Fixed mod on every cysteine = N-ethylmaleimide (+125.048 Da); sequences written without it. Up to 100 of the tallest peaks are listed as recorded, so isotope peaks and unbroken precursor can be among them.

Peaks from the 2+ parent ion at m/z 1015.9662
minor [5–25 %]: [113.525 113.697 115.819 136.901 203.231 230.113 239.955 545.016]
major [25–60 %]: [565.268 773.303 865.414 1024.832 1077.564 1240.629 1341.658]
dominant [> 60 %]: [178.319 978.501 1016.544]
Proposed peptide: (+42.01)-SDSETQTYVLQTAGFDAR
Confidence: strong
Modifications: acetylation on the N-terminus; Monoisotopic mass: 2029.9229 Da; Mass error: -2.5 ppm; Cleavages seen: 6 of 17; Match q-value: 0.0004; Stretches of unproven order: S1-Q6, Q11-A13, G14-R18
Explained peaks: 565.268 is y5; 865.414 is y8; 978.501 is y9; 1077.564 is y10; 1240.629 is y11; 1341.658 is y12; 773.303 is b7-H2O; 230.113 is TQ internal

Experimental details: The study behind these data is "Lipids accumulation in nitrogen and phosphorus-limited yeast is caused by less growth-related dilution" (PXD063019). The study covers Yarrowia lipolytica and Rhodotorula toruloides. Proteins were cut into peptides with trypsin. Ion dissociation was performed by HCD.